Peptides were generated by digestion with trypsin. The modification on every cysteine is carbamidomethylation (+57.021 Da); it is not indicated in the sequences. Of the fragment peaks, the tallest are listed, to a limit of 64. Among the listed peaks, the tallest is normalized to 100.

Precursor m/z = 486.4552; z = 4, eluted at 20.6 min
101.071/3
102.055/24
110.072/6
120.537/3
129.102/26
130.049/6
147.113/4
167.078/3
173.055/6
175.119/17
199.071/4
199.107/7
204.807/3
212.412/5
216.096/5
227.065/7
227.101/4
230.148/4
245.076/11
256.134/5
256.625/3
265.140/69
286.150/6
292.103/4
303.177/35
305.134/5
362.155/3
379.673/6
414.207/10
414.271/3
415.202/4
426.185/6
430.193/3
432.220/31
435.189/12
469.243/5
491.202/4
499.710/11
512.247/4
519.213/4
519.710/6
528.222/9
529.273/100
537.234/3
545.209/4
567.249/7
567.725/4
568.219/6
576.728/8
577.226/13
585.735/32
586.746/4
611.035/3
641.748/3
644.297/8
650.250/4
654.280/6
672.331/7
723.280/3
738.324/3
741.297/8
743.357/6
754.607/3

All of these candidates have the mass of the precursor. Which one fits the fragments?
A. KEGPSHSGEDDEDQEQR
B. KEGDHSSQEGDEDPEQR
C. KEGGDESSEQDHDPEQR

Candidate B: KEGDHSSQEGDEDPEQR.

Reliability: high
Fragment annotation: 175.119 is y1, 303.177 is y2, 432.220 is y3, 529.273 is y4, 265.140 is y4^2+, 644.297 is y5, 430.193 is b4, 567.249 is b5, 654.280 is b6, 435.189 is b8^2+, 499.710 is b9^2+, 528.222 is b10^2+, 585.735 is b11^2+, 650.250 is b12^2+, 286.150 is y2-NH3, 414.207 is y3-H2O, 512.247 is y4-NH3, 256.134 is y4-H2O^2+, 256.625 is y4-NH3^2+, 362.155 is b7-H2O^2+, 426.185 is b8-H2O^2+, 491.202 is b9-NH3^2+, 519.213 is b10-H2O^2+, 519.710 is b10-NH3^2+, 576.728 is b11-H2O^2+, 577.226 is b11-NH3^2+, 641.748 is b12-NH3^2+, 230.148 is a2, 173.055 is internal-GD, 199.107 is internal-PE-CO, 216.096 is internal-SQ, 227.065 is internal-DE-H2O, 227.101 is internal-PE, 245.076 is internal-DE, 101.071 is immonium Q, 102.055 is immonium E, 110.072 is immonium H